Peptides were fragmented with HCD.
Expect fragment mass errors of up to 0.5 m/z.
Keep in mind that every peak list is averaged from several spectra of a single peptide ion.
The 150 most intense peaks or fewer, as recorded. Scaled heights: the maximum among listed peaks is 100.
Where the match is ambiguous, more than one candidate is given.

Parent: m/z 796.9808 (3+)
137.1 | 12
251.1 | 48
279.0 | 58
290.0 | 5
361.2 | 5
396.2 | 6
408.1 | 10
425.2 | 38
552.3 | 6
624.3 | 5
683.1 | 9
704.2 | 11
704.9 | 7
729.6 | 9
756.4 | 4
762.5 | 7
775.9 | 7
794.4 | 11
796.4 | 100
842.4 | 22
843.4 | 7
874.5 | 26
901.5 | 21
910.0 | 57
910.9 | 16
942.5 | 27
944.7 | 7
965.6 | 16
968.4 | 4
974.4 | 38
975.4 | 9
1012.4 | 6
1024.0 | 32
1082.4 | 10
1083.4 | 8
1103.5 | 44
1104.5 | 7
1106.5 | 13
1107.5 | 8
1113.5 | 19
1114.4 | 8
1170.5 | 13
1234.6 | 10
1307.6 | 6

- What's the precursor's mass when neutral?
  Applying (m/z − 1.00728) × 3 yields 2387.921 Da.

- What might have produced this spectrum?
  YDYEAC[+57.0215]ESHSANQM[+15.9949]M[+15.9949]DHLR (0.99)

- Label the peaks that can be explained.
  251.1 -> a2 | 279.0 -> b2 | 408.1 -> y3-NH3 | 425.2 -> y3 | 624.3 -> b5-H2O | 729.6 -> y12++ | 794.4 -> y13++ | 874.5 -> y14++ | 910.0 -> y15++ | 965.6 -> y16-H2O++ | 974.4 -> y16++ | 1113.5 -> y18++ | 1234.6 -> y10

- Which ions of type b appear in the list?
  b2.

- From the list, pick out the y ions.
  y3, y10, y12, y13, y14, y15, y16 and y18.

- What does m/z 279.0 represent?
  You are looking at b2 at m/z 279.0, which corresponds to the first 2 residues (YD), charge 1+.